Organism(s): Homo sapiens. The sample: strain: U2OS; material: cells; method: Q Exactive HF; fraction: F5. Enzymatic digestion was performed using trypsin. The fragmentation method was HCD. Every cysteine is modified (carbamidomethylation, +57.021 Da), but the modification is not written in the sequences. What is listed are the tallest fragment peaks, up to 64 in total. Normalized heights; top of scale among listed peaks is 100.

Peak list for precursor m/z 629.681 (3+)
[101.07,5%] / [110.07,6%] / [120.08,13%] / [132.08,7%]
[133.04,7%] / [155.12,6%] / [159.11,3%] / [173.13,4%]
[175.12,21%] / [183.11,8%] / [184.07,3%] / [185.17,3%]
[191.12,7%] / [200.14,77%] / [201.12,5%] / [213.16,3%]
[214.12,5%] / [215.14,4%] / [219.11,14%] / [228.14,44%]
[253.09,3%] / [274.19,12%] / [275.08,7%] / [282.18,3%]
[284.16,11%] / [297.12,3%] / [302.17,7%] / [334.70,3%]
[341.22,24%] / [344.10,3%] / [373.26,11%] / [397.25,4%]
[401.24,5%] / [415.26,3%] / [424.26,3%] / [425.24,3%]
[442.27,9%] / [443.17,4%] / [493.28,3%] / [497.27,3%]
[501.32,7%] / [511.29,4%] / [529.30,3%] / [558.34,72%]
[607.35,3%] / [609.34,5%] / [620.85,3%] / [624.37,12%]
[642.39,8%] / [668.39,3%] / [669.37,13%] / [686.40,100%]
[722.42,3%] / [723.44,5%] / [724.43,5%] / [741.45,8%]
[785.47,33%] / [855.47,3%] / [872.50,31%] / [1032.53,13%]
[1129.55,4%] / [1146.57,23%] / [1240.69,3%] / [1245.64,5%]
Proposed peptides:
#1 NLLTSLVNCSVQGQVVR (99%)
Source protein: Zinc finger and BTB domain-containing protein 40 (ZBTB40, Q9NUA8)
Protein positions: 111-127
Protein's organism: Homo sapiens
Observed mass: 1886.021 Da
Order not fixed by the main ion series: N1-L2
What each peak is:
  686.40 y6
  200.14 a2
  558.34 y5
  228.14 b2
  785.47 y7
  872.50 y8
  341.22 b3
  1146.57 y10
  175.12 y1
  1032.53 y9
  669.37 y6-NH3
  274.19 y2
  624.37 b6-H2O
  373.26 y3
  284.16 int. LTS-H2O
  442.27 b4
  183.11 int. SL-H2O
  642.39 b6
  741.45 b7
  275.08 int. NC
  302.17 int. LTS
  133.04 imm. C(cam)
  501.32 y4
  1245.64 y11
  101.07 imm. Q
  214.12 int. VN
  401.24 int. TSLV
  724.43 b7-NH3
  723.44 b7-H2O
  201.12 int. SL
  511.29 b5-H2O
  1129.55 y10-NH3
  215.14 int. LT
  173.13 int. SL-CO
  185.17 int. LV-CO
  529.30 b5
  213.16 int. LV
  415.26 int. LLTS
  855.47 y8-NH3
  424.26 b4-H2O
  425.24 b4-NH3